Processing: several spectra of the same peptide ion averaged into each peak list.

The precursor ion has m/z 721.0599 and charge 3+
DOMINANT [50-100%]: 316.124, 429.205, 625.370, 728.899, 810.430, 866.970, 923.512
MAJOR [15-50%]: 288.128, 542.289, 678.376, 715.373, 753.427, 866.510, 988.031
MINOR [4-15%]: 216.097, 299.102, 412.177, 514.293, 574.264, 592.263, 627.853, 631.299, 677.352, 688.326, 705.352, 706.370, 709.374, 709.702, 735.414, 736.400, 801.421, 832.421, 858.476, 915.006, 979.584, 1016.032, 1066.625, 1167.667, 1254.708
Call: WELLYTTSTSILQPQRPK
Est. probability: 0.99
Alternatives: none close
Mods: none
Formula: C99H157N25O29
Theoretical neutral mass: 2160.1579 Da
Bonds covered: 13 of 17
Stretches of unproven order: P14-K18
Fragment annotation: y5 = 625.37; y6 = 753.43; y7 = 866.51; y8 = 979.58; y9 = 1066.63; y10 = 1167.67; y11 = 1254.71; y11++ = 627.85; y12++ = 678.38; y13++ = 728.90; y14++ = 810.43; y15++ = 866.97; y16++ = 923.51; y17++ = 988.03; b2 = 316.12; b3 = 429.21; b4 = 542.29; b5 = 705.35; y6-NH3 = 736.40; y14-H2O++ = 801.42; y16-NH3++ = 915.01; a2 = 288.13; a4 = 514.29; a5 = 677.35; precursor-NH3+++ = 715.37

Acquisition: The analysed material came from Zea mays. Fragmentation was done with CID.